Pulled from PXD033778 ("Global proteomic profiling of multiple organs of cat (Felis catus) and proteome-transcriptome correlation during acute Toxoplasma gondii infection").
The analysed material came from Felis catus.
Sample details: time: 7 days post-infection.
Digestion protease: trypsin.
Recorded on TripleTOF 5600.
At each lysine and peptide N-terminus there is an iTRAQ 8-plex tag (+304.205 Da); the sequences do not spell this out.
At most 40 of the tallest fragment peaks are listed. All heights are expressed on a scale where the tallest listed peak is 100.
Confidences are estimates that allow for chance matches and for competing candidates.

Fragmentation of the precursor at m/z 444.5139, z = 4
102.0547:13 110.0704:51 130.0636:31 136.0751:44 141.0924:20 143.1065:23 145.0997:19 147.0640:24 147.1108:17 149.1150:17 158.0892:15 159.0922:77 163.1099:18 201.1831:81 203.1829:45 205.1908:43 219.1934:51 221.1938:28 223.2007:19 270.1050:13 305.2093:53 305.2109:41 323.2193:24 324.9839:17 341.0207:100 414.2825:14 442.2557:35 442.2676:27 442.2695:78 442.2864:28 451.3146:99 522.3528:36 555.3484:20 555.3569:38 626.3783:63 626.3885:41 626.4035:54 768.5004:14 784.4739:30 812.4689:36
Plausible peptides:
  HIAWLAEQAK | 99%
Modified residues: only the fixed ones | Calculated mass: 1774.0351 Da | Error: -4.8 ppm | Bonds covered: 6 of 9 | Protein's organism: Felis catus | Neutral mass: 1774.026 Da | Residues whose order the peaks leave open: L5-Q8
Matched peaks: y1 = 451.3146 | b1 = 442.2695 | imm W = 159.0922 | imm H = 110.0704 | intact tag = 305.2109 | b3 = 626.3885 | b2 = 555.3569 | y2 = 522.3528 | b4 = 812.4689 | a4 = 784.4739 | imm E = 102.0547